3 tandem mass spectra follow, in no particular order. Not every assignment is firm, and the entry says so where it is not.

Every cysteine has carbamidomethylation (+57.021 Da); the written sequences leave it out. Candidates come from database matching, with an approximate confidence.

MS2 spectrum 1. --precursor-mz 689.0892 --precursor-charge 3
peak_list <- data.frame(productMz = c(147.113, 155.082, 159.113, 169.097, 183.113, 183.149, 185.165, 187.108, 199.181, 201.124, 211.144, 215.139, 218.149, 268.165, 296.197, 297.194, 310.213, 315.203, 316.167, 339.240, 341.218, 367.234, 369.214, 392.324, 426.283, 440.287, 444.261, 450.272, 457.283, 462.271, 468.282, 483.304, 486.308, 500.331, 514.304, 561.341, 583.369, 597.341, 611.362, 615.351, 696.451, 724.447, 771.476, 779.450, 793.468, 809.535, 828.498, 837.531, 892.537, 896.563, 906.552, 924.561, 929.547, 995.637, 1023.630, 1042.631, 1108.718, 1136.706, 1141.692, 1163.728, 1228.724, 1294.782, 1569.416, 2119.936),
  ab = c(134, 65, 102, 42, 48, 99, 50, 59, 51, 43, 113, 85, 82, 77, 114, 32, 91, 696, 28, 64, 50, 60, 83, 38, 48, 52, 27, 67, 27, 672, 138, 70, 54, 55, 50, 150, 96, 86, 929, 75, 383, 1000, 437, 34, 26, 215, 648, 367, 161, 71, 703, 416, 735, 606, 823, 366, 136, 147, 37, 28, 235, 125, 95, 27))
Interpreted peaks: 147.113 y1 +K, 218.149 y2 +A, 315.203 y3 +P, 462.271 y4 +F, 561.341 y5 +V, 771.476 y7 +PL, 828.498 y8 +G, 929.547 y9 +T, 1042.631 y10 +I, 1141.692 y11 +V, 1228.724 y12 +S, 426.283 b4, 483.304 b5 +G, 611.362 b6 +Q, 724.447 b7 +L, 837.531 b8 +I, 924.561 b9 +S, 1023.630 b10 +V, 1136.706 b11 +I, 1294.782 b13 +TG, 201.124 y2-NH3, 297.194 y3-H2O, 444.261 y4-H2O, 906.552 b9-H2O, 583.369 a6, 696.451 a7, 809.535 a8, 896.563 a9, 995.637 a10, 1108.718 a11, 155.082 GP internal, 159.113 SV-CO internal, 169.097 PA internal, 183.149 PL-CO internal, 187.108 SV internal, 211.144 PL internal, 215.139 IT internal, 268.165 GPL internal, 310.213 PLV internal, 316.167 FPA internal, 367.234 GPLV internal, 369.214 ITGP internal, 457.283 PLVF internal
Candidate sequences:
#1 RVGLGQLISVITGPLVFPAK - 99%
Elemental formula: C97H165N25O24

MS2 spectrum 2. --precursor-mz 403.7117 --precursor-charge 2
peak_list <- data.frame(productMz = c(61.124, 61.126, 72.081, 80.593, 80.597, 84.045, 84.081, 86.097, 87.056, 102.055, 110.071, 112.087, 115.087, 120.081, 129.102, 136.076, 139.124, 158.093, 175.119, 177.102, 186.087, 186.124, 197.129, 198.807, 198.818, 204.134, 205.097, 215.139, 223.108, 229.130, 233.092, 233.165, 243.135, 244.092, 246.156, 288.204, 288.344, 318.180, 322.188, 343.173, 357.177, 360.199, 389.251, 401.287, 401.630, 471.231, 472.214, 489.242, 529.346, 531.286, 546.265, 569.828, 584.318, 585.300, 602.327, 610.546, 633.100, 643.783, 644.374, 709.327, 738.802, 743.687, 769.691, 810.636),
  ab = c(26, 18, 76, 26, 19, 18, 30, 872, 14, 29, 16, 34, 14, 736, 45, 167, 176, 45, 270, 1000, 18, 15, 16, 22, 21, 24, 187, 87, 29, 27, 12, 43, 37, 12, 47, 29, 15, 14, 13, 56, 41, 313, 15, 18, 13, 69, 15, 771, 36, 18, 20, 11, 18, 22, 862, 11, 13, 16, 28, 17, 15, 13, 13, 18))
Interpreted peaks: 175.119 y1 +R, 246.156 y2 +A, 360.199 y3 +N, 489.242 y4 +E, 602.327 y5 +L, 205.097 b2 +GF, 318.180 b3 +L, 158.093 y1-NH3, 229.130 y2-NH3, 343.173 y3-NH3, 471.231 y4-H2O, 472.214 y4-NH3, 584.318 y5-H2O, 585.300 y5-NH3, 177.102 a2, 186.087 NA internal, 215.139 LE-CO internal, 243.135 LE internal, 244.092 EN internal, 357.177 LEN internal, 84.045 Imm-E-H2O, 86.097 Imm-L/I, 87.056 Imm-N, 102.055 Imm-E, 112.087 Imm-R-NH3, 120.081 Imm-F
Candidate sequences:
#1 GFLENAR - 75%
#2 FGINNNK - 15%

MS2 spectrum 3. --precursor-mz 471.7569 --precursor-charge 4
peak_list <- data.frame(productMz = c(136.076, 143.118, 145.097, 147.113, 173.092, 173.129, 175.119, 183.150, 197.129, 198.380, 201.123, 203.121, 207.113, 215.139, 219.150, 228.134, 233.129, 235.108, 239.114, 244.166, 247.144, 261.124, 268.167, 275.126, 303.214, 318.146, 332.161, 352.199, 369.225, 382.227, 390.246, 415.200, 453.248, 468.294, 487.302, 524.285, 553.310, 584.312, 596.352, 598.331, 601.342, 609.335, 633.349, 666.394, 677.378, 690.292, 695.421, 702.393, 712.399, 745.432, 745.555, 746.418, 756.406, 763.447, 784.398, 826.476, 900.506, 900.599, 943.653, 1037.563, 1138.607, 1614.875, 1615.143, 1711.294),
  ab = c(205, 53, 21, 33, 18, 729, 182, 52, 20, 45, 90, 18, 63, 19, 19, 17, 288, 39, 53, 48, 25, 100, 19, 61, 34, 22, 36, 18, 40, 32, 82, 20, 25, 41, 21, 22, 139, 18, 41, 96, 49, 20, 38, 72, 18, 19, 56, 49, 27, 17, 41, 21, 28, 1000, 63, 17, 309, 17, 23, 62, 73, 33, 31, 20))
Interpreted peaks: 175.119 y1 +R, 303.214 y2 +K, 390.246 y3 +S, 553.310 y4 +Y, 666.394 y5 +L, 763.447 y6 +P, 382.227 y6 2+, 900.506 y7 +H, 1037.563 y8 +H, 1138.607 y9 +T, 712.399 y12 2+ +ATL, 201.123 b2 +SL, 745.432 y6-H2O, 173.129 a2, 145.097 AT-CO internal, 173.092 AT internal, 197.129 TL-H2O internal, 207.113 YA-CO internal, 215.139 TL internal, 233.129 PY-CO internal, 235.108 YA internal, 239.114 TH internal, 261.124 PY internal, 275.126 HH internal, 332.161 PYA internal, 352.199 LTH internal, 453.248 TLTH internal, 136.076 Imm-Y
Candidate sequences:
#1 SLPYATLTHHPLYSKR - 99%
Elemental formula: C87H134N24O23

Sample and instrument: This one is from Schistosoma mansoni. The protease used was trypsin.